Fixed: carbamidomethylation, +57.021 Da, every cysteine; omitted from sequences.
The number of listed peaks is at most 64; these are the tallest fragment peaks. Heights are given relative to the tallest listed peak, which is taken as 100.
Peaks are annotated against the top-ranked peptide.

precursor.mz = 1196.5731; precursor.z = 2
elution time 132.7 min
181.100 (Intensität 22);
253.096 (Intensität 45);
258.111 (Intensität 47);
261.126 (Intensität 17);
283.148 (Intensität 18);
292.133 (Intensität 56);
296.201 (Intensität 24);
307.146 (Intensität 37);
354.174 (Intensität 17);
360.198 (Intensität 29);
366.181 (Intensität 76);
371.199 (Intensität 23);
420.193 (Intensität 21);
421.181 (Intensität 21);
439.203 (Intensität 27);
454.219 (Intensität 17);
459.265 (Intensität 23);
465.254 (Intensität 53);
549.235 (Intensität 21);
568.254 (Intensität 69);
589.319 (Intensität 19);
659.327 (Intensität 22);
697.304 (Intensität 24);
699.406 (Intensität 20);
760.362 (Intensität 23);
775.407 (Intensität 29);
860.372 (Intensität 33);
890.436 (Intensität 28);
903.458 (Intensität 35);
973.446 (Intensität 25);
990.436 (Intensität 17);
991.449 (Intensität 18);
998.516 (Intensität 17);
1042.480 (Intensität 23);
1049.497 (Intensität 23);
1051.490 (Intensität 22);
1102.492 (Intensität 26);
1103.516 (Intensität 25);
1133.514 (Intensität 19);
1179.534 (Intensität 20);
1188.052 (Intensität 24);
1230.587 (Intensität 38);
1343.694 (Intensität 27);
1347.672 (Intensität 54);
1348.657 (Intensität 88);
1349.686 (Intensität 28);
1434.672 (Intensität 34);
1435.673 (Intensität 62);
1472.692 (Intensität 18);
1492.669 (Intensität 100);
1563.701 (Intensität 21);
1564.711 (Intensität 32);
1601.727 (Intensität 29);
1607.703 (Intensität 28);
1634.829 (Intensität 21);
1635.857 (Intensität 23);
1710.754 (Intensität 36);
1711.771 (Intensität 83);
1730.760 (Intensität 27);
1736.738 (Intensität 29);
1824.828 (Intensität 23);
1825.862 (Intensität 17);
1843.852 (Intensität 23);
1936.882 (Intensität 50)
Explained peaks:
- 307.146: y(2)
- 454.219: y(3)
- 568.254: y(4)
- 697.304: y(5)
- 860.372: y(6)
- 973.446: y(7)
- 1102.492: y(8)
- 1230.587: y(9)
- 1472.692: y(11)
- 1601.727: y(12)
- 1730.760: y(13)
- 1843.852: y(14)
- 292.133: b(2)
- 420.193: b(3)
- 549.235: b(4)
- 1824.828: b(14)
- 1825.862: y(14)-H2O
- 1042.480: y(16)-NH3(2+)
- 1188.052: parent-NH3(2+)
Call: YQQELEEEIKELYENFCK - confident
Modifications: only the fixed ones; Molecular formula: C106H158N24O37S; Cleavages seen: 14 of 17; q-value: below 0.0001; Protein match: Atlastin-3 (ATL3, Q6DD88); Species: Homo sapiens; Observed mass: 2391.132 Da; Residues whose order the peaks leave open: Y1-Q2, E8-I9, C17-K18

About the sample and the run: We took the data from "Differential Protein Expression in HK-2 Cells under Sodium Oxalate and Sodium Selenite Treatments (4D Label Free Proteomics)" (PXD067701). The origin of the sample is Homo sapiens. Sample details: strain: HK-2; material: cells; treatment: sodium oxalate. Protein cleavage by trypsin. Spectra were recorded on Q Exactive using HCD fragmentation.